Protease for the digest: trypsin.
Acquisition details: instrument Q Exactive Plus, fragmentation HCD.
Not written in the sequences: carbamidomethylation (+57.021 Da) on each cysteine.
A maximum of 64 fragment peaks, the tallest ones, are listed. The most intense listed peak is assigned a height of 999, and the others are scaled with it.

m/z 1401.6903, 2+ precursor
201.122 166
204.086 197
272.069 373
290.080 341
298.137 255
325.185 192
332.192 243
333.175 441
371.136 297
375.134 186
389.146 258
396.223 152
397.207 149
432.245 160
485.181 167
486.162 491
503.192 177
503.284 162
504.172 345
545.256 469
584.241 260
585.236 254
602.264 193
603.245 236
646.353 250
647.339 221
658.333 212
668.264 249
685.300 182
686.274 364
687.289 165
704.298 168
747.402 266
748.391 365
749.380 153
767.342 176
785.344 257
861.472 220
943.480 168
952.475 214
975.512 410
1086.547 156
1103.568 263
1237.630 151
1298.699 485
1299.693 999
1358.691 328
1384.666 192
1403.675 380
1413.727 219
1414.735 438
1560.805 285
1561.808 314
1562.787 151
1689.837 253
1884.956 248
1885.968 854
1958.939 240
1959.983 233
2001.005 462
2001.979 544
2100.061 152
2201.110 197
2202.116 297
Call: ECVNVTVDPVQ[Deamidated]FNPVQNLTGSAVGQ[Deamidated]K, 0.75; ECVNVTVDPVQFN[Deamidated]PVQNLTGSAVGQ[Deamidated]K, 0.20
Positional isomers that this scan does not fully resolve.
Observed mass: 2801.366 Da
Assignments (top candidate): internal VT (201.12) | b2-H2O (272.07) | b2 (290.08) | internal PVQ (325.19) | y3 (333.18) | b3-H2O (371.14) | b3 (389.15) | y4 (432.25) | b4-H2O (485.18) | b4-NH3 (486.16) | b4 (503.19) | y5 (503.28) | b5-H2O (584.24) | b5-NH3 (585.24) | b5 (602.26) | y7 (647.34) | b6-H2O (685.30) | b6-NH3 (686.27) | y8 (748.39) | b7-NH3 (785.34) | y9 (861.47) | y18^2 (943.48) | y10 (975.51) | y11-NH3 (1086.55) | y11 (1103.57) | y13 (1299.69) | y14 (1413.73) | y15 (1560.81) | y15 13C (1561.81) | y16 (1689.84) | y18 (1885.97) | y19 (2001.01) | y20 (2100.06) | y21 (2201.11) | y21 13C (2202.12)